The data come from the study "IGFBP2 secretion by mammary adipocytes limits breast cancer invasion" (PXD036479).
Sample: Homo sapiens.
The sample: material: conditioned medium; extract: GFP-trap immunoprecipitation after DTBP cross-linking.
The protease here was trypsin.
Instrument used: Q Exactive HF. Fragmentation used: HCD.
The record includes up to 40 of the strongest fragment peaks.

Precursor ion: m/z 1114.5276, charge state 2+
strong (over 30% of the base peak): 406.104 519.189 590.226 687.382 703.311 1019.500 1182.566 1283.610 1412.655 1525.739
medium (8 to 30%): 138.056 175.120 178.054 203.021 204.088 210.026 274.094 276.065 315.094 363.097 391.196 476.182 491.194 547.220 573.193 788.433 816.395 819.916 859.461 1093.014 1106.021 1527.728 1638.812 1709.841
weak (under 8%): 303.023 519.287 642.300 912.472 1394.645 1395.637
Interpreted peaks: b5 590.226, b4 519.189, y12 1412.655, b3 406.104, y11 1283.610, y6 687.382, y13 1525.739, b6 703.311, y10 1182.566, y9 1019.500, y14 1638.812, y3 391.196, y8 859.461, precursor-NH3++ 1106.021, b7 816.395, internal C(cam)D 276.065, y7 788.433, y14++ 819.916, y1 175.120, a4 491.194, y12-NH3 1395.637, y12-H2O 1394.645, y4 519.287
Candidate: (carb)-SC(cam)DLALLETYC(cam)ATPAKSER
Match probability: 0.90
Mods: carbamylation on the N-terminus, carbamidomethylation on C2 and carbamidomethylation on C11 | Elemental formula: C92H150N26O34S2 | Cleavages seen: 14 of 18 | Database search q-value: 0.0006 | Order not shown by the fragments: S1-D3, P14-A15, S17-E18